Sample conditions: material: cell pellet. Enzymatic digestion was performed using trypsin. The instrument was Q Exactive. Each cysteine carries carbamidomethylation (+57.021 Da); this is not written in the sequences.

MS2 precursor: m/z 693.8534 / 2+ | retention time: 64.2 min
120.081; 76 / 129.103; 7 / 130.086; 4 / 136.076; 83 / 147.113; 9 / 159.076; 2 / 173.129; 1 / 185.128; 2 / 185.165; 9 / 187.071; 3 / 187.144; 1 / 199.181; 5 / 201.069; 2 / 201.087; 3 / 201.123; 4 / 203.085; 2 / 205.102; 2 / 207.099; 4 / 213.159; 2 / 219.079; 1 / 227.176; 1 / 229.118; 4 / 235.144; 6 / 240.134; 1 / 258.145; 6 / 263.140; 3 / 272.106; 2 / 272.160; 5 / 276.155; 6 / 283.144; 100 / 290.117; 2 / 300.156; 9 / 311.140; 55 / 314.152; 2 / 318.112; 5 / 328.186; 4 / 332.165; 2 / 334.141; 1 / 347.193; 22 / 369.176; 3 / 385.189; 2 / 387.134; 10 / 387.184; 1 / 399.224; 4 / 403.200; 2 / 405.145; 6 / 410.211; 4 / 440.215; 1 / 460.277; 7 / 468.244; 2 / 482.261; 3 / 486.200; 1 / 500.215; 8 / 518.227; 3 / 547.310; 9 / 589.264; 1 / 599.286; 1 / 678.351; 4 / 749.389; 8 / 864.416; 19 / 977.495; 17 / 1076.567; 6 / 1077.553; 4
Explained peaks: 120.081 imm F | 129.103 y1-H2O | 130.086 y1-NH3 | 136.076 imm Y | 147.113 y1 | 159.076 internal-DA-CO | 173.129 internal-SI-CO | 185.128 internal-IA | 185.165 internal-VI-CO | 187.071 internal-DA | 201.069 internal-MS-H2O | 201.087 internal-AE | 201.123 internal-SI | 203.085 internal-AM | 213.159 internal-VI | 219.079 internal-MS | 229.118 internal-ID | 235.144 internal-YV-CO | 258.145 y2-H2O | 263.140 internal-YV | 272.106 internal-AMS-H2O | 272.160 internal-SIA | 276.155 y2 | 283.144 a2 | 290.117 internal-AMS | 300.156 internal-IDA | 311.140 b2 | 314.152 internal-MSI-H2O | 318.112 internal-DAM | 328.186 internal-VID | 332.165 internal-MSI | 347.193 y3 | 399.224 internal-VIDA | 403.200 internal-AMSI | 405.145 internal-DAMS | 410.211 b3 | 460.277 y4 | 547.310 y5 | 678.351 y6 | 749.389 y7 | 864.416 y8 | 977.495 y9 | 1076.567 y10
Peptide candidates:
1. FYVIDAMSIAEK [0.99]
Modifications: none | Elemental formula: C64H99N13O19S | Calculated monoisotopic mass: 1385.6901 Da | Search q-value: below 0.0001